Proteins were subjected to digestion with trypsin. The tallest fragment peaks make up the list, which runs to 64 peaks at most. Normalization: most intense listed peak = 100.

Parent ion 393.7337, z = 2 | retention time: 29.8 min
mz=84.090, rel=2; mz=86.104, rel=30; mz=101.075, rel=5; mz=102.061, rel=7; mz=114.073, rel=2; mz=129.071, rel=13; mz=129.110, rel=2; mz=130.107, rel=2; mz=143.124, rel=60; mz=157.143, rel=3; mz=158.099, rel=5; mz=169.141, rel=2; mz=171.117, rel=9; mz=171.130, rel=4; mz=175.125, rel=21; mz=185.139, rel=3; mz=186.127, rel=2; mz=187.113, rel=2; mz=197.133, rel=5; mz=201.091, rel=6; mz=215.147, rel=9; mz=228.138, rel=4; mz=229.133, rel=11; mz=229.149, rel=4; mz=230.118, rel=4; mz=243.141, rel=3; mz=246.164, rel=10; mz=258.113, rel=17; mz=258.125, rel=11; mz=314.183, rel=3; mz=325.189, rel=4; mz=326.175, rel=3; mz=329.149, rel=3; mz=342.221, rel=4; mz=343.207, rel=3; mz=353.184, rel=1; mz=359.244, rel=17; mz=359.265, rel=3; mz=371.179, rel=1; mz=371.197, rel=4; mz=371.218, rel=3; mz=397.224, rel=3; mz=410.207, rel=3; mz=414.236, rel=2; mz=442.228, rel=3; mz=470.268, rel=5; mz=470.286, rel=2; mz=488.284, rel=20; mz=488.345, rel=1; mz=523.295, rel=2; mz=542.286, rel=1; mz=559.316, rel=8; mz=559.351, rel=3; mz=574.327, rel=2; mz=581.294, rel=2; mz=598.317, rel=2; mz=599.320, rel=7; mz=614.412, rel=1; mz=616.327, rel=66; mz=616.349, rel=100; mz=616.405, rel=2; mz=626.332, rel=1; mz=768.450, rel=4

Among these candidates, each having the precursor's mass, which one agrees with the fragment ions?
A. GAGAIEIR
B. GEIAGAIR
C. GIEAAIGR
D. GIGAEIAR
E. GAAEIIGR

Answer: D
Matched fragment ions of the b and y series: 0 for A, 2 for B, 3 for C, 5 for D and 2 for E.

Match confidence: near certain
Identified fragments: 359.244 [y3], 488.284 [y4], 559.316 [y5], 616.349 [y6], 171.117 [b2], 228.138 [b3], 229.133 [y2-NH3], 342.221 [y3-NH3], 470.268 [y4-H2O], 542.286 [y5-NH3], 599.320 [y6-NH3], 410.207 [b5-H2O], 523.295 [b6-H2O], 258.113 [int. GAE], 371.197 [int. IGAE]